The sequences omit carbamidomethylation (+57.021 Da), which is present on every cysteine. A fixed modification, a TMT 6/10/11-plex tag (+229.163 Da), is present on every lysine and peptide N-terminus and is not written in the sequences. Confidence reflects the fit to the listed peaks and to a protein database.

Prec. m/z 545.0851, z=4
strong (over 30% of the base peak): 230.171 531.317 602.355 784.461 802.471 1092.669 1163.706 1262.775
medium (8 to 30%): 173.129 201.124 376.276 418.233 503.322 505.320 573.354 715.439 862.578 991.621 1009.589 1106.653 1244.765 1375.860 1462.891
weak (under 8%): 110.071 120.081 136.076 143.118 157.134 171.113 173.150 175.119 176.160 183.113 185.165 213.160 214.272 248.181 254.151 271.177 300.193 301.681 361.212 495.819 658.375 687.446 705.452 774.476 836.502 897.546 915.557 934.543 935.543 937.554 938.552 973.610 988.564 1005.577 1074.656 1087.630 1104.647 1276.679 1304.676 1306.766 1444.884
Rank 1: MGLAISLVATEKEK
Chance of being right: 0.99
Elemental formula: C89[13C]12H176N19[15N]3O27S | Precursor error: +0.2 ppm | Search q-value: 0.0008 | Protein match: ATP-dependent RNA helicase DDX1 (DDX1, Q92499)
Fragment annotation: 143.118 = internal-GL-CO, 171.113 = internal-GL, 173.129 = internal-IS-CO, 183.113 = internal-IS-H2O, 185.165 = internal-LV-CO, 201.124 = internal-IS, 213.160 = internal-LV, 230.171 = intact tag, 300.193 = internal-SLV, 361.212 = b1, 376.276 = y1, 418.233 = b2, 503.322 = a3, 505.320 = y2, 531.317 = b3, 573.354 = y6-H2O 2+, 602.355 = b4, 687.446 = a5, 715.439 = b5, 774.476 = a6, 784.461 = b6-H2O, 802.471 = b6, 862.578 = y3, 897.546 = b7-H2O, 915.557 = b7, 973.610 = y4-H2O, 991.621 = y4, 1074.656 = y5-H2O, 1092.669 = y5, 1163.706 = y6, 1244.765 = y7-H2O, 1262.775 = y7, 1375.860 = y8, 1444.884 = y9-H2O, 1462.891 = y9

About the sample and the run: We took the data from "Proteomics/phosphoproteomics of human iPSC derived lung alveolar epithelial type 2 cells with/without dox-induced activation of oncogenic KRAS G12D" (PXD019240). The biological source of the sample is Homo sapiens. Recorded for this sample: strain: iPSC line with NKX2-1 GFP and SFTPC tdTomato reporters; material: iPSC-derived alveolar epithelial type 2 cells; genotype: doxycycline-inducible KRAS G12D in AAVS1; extract: whole proteome; tmt mix: doxycycline vs vehicle. Enzymatic digestion was performed using trypsin. MS used: Q Exactive HF-X. Fragments with a clear isotope pattern were recalculated as singly charged ions.